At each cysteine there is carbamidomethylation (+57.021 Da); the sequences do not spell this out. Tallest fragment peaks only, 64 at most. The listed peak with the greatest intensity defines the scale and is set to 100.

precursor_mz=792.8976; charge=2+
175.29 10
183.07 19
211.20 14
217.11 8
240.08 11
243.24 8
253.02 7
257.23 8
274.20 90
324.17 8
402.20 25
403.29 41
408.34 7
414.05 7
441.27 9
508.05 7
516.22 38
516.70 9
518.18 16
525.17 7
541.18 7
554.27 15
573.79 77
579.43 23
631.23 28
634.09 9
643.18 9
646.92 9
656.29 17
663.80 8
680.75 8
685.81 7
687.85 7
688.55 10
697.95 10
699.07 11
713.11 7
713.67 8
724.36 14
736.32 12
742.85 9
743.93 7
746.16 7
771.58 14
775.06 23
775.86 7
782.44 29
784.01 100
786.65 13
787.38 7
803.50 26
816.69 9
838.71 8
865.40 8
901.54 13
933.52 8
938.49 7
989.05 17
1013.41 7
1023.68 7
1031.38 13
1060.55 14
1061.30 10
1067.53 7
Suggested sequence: LPLDDLDREDEVR, 99%
PTMs: none | Chemical formula: C66H109N19O26 | Calculated monoisotopic mass: 1583.7791 Da | Intensity explained: 57% | Precursor neutral mass: 1583.781 Da
Matched peaks: 175.29 = y1 | 211.20 = b2 | 257.23 = y2-NH3 | 274.20 = y2 | 324.17 = b3 | 402.20 = y6++ | 403.29 = y3 | 516.22 = y8++ | 518.18 = y4 | 554.27 = b5 | 573.79 = y9++ | 631.23 = y10++ | 656.29 = b11++ | 687.85 = y11++ | 736.32 = y12++ | 782.44 = b7 | 784.01 = prec-H2O++ | 803.50 = y6 | 938.49 = b8 | 1067.53 = b9

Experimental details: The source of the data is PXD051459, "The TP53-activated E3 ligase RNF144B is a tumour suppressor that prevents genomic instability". The sample material stems from Mus musculus. Recorded for this sample: material: oncogene-expressing (E1A, HRas G12V) mouse embryonic fibroblasts; genotype: Rnf144b knockdown (shRNA); medium: DMEM with 10% FBS. Cleaved with trypsin. Precursors were fragmented using HCD; instrument: Orbitrap Eclipse. Fragment masses are of low resolution, good to about 0.5 m/z.